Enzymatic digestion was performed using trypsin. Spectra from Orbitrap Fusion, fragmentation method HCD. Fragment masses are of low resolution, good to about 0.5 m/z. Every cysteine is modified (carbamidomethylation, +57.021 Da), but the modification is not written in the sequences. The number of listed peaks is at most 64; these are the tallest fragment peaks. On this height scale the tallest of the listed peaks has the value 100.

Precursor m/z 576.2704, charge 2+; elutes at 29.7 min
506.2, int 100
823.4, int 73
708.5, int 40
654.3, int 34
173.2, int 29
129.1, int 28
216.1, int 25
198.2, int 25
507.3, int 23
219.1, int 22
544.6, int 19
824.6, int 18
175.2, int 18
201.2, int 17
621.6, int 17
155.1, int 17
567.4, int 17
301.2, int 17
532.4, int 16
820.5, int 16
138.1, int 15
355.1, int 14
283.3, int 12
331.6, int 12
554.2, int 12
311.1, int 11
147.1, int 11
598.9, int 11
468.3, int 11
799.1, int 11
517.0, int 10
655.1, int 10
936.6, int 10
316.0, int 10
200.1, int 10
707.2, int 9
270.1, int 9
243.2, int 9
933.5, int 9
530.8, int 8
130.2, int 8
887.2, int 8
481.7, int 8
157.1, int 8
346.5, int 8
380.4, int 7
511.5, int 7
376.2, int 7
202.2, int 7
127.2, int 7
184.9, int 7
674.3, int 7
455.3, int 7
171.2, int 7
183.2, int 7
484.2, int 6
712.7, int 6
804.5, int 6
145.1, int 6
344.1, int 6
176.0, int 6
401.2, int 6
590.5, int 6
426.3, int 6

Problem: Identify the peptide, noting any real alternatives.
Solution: AGSLDSDPYAR (confident)

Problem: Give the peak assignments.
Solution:
- 129.1: b2
- 157.1: y1-18
- 175.2: y1
- 198.2: b3-18
- 216.1: b3
- 301.2: a4
- 311.1: y5(2+) or b4-18
- 426.3: b5-18
- 506.2: y4
- 507.3: y4 iso1
- 567.4: precursor-18(2+)
- 708.5: y6
- 823.4: y7
- 936.6: y8